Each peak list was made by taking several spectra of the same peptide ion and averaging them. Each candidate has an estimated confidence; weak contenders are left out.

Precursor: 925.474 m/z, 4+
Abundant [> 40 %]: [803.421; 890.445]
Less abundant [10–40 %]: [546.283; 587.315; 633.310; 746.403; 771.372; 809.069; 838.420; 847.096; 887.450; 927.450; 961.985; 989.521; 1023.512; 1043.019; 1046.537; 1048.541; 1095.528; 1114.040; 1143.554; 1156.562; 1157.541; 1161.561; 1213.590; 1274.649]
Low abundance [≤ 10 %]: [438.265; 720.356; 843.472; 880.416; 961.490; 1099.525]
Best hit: VVVTGMGVVTPLGHDPDVFYNNLLDGVSGISEIER, strong
Share of listed intensity explained: 60%
Fragment ions: 438.265 (b5-H2O+), 546.283 (y4+), 587.315 (b6+), 633.310 (y5+), 746.403 (y6+), 803.421 (y7+), 887.450 (b18++), 890.445 (y8+), 989.521 (y9+), 1046.537 (y10+), 1099.525 (b21++), 1143.554 (y11-H2O+), 1156.562 (b22++), 1161.561 (y11+), 1274.649 (y12+)

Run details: The sample derives from Zea mays. Fragmentation was done with CID.